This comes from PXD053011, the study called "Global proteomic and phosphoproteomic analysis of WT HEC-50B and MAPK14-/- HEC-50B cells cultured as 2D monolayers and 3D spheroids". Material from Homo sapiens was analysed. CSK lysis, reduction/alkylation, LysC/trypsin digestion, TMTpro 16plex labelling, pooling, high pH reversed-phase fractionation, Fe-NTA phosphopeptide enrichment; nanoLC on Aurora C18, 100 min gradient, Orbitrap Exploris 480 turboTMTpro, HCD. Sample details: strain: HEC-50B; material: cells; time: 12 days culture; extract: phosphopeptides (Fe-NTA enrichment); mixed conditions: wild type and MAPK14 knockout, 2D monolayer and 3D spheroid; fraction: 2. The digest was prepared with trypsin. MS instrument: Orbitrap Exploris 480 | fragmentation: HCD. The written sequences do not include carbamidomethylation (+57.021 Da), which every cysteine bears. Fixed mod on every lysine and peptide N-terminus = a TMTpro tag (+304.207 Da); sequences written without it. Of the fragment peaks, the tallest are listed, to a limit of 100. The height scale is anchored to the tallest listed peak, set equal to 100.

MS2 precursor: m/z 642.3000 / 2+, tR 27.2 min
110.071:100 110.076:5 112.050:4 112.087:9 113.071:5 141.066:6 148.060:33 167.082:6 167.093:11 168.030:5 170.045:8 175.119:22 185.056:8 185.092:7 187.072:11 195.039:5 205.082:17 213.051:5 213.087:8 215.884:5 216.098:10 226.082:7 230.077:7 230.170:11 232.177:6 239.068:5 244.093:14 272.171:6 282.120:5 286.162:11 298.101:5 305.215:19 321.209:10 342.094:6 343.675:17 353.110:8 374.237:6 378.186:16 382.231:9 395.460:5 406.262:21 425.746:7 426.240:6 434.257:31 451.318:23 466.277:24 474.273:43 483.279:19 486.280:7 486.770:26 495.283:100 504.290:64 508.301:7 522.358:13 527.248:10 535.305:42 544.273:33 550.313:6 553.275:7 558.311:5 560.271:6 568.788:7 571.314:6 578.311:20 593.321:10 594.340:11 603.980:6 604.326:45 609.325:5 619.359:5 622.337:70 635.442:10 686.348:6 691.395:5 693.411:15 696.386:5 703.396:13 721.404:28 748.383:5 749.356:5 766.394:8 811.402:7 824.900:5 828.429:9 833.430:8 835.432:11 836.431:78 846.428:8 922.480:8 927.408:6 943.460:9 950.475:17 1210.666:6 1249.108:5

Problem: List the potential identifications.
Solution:
1. TESVDNEGE 99%

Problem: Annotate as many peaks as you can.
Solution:
- 148.060: y1
- 205.082: y2
- 406.262: b1
- 535.305: b2
- 622.337: b3
- 721.404: b4
- 836.431: b5
- 950.475: b6
- 187.072: y2-H2O
- 604.326: b3-H2O
- 703.396: b4-H2O
- 594.340: a3
- 693.411: a4
- 922.480: a6
- 305.215: intact tag

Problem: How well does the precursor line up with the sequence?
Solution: Theoretical m/z = 642.2997, thus error = +0.4 ppm.